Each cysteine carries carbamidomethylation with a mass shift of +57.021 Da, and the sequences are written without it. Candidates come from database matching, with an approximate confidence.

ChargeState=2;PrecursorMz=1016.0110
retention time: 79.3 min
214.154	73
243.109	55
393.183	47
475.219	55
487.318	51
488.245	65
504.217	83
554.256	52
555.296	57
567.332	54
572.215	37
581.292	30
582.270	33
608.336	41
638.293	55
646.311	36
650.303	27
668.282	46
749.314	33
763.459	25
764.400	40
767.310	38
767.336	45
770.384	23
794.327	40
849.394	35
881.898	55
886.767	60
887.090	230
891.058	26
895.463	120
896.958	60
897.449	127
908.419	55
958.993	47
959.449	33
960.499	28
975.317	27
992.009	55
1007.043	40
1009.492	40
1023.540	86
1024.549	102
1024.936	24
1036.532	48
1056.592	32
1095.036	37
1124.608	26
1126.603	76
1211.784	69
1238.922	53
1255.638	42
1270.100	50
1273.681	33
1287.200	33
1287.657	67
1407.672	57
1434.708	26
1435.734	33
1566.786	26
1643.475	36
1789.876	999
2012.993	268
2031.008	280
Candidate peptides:
1) QIPEEFYTPYFELINK: very likely
Mods: none; Formula: C98H139N19O28; Calculated monoisotopic mass: 2030.0037 Da; Share of listed intensity explained: 37%; Cleavages seen: 6 of 15; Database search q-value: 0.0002; Source protein: ABC1 family protein (SAMN05444388_10344, A0A1M5KEQ0); Taxon: Flavobacterium johnsoniae
What each peak is: a2 (214.15); y4 (487.32); y8 (1023.54); y8 isotope (1024.55); y9 (1124.61); y10 (1287.66); y11 (1434.71); y14 (1789.88); p (2031.01)

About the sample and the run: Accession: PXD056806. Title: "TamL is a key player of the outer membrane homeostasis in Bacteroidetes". The sample was obtained from Flavobacterium johnsoniae. Conditions of this sample: medium: CYE medium. Digested with trypsin. What were the spectra measured on? timsTOF Pro.